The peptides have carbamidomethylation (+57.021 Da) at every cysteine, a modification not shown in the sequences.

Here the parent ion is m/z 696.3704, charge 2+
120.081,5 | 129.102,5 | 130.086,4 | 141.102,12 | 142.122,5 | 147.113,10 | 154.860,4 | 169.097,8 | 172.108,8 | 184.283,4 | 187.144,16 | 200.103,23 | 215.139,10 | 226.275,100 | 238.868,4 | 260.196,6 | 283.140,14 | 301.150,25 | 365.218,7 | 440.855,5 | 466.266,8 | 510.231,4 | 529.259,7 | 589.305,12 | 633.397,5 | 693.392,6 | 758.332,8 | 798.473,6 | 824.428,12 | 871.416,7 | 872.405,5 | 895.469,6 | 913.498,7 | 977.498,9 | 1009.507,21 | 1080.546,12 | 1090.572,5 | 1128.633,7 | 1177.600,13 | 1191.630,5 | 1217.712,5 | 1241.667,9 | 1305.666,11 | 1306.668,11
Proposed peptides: {"ITPANAMNITFAK": 0.99}
Calculated mass: 1390.7279 Da | Precursor mass error: -1.2 ppm | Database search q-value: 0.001 | Source protein: RRM domain-containing protein (CHLRE_13g566700v5, A0A2K3CZB9) | Residues: 211-223 | Observed mass: 1390.726 Da | Residues the ladder does not order: I1-T2, N8-I9, F11-A12
Labelled peaks: 120.081 F immonium | 129.102 y1-H2O | 130.086 y1-NH3 | 147.113 y1 | 187.144 a2 | 215.139 b2 | 283.140 int. PAN | 365.218 y3 | 466.266 y4 | 589.305 y11++ | 693.392 y6 | 824.428 y7 | 895.469 y8 | 1009.507 y9 | 1080.546 y10 | 1177.600 y11

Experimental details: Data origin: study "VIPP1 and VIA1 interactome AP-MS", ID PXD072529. Species listed for the study: Synechocystis sp. PCC 6803 and Chlamydomonas reinhardtii. Recorded for this sample: extract: co-immunoprecipitation eluate, in-gel trypsin digest. Digestion was done with trypsin. The fragmentation method was HCD.